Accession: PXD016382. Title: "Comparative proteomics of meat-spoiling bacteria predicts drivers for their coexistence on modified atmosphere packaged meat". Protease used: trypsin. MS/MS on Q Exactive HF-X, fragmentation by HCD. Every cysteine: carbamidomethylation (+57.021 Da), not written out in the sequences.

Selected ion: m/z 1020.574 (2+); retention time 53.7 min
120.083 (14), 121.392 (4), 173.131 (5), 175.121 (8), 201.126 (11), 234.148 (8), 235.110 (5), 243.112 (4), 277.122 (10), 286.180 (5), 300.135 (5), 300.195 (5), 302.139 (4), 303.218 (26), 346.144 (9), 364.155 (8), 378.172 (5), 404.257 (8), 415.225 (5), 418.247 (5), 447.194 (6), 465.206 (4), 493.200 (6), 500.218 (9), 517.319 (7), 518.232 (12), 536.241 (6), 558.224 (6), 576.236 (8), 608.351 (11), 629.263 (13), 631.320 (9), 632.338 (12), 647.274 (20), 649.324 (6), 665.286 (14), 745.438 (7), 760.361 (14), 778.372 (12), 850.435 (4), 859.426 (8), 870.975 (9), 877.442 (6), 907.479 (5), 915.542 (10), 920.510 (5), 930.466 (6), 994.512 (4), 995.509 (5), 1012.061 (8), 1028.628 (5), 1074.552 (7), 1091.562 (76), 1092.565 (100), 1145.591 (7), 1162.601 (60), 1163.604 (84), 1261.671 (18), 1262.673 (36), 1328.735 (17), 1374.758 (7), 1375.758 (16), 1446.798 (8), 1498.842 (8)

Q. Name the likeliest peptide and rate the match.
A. SLVNQGIGNELGIIDVDKR - very strong

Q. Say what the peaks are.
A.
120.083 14 unassigned
121.392 4 unassigned
173.131 5 a2
175.121 8 y1
201.126 11 b2
234.148 8 unassigned
235.110 5 unassigned
243.112 4 unassigned
277.122 10 unassigned
286.180 5 unassigned
300.135 5 unassigned
300.195 5 b3
302.139 4 unassigned
303.218 26 y2
346.144 9 unassigned
364.155 8 unassigned
378.172 5 unassigned
404.257 8 unassigned
415.225 5 unassigned
418.247 5 y3
447.194 6 unassigned
465.206 4 unassigned
493.200 6 unassigned
500.218 9 unassigned
517.319 7 y4
518.232 12 unassigned
536.241 6 unassigned
558.224 6 unassigned
576.236 8 unassigned
608.351 11 unassigned
629.263 13 unassigned
631.320 9 unassigned
632.338 12 y5
647.274 20 unassigned
649.324 6 unassigned
665.286 14 unassigned
745.438 7 y6
760.361 14 unassigned
778.372 12 unassigned
850.435 4 unassigned
859.426 8 unassigned
870.975 9 y16 2+
877.442 6 unassigned
907.479 5 unassigned
915.542 10 y8
920.510 5 y17 2+
930.466 6 unassigned
994.512 4 b10-H2O
995.509 5 b10-NH3
1012.061 8 prec-NH3 2+
1028.628 5 y9
1074.552 7 unassigned
1091.562 76 unassigned
1092.565 100 unassigned
1145.591 7 unassigned
1162.601 60 unassigned
1163.604 84 unassigned
1261.671 18 unassigned
1262.673 36 unassigned
1328.735 17 y12
1374.758 7 unassigned
1375.758 16 unassigned
1446.798 8 unassigned
1498.842 8 y14

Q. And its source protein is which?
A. L-lactate dehydrogenase (ldh, A0A2X0QQL6, Brochothrix thermosphacta), residues 26 to 44.

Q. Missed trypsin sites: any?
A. Missed sites: 1, after K18.

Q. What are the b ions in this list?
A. b2 and b3.

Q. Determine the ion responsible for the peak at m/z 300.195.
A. m/z 300.195 is assigned as b3, that is, the first 3 residues (SLV), charge 1+.